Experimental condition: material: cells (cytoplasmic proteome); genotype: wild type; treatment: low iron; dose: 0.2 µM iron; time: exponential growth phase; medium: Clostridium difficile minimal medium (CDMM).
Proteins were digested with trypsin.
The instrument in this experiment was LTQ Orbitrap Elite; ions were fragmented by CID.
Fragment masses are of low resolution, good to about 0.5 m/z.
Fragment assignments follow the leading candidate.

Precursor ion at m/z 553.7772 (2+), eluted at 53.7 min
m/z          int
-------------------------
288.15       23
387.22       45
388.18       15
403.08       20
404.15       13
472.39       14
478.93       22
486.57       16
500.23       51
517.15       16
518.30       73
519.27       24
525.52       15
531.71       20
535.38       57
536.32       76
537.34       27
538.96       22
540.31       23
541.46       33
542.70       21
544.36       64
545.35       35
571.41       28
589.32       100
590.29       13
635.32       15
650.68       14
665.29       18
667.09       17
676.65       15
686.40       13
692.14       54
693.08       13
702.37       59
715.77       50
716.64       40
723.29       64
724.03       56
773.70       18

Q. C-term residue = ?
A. Residue: arginine (R).

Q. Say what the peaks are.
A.
  288.15 y2
  518.30 y4
  589.32 y5
  702.37 y6
  387.22 b3-H2O
  686.40 b6-H2O
  519.27 y4 M+1
  590.29 y5 M+1

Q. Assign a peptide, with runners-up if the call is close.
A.
1. EFQLADDIR: confident, 99%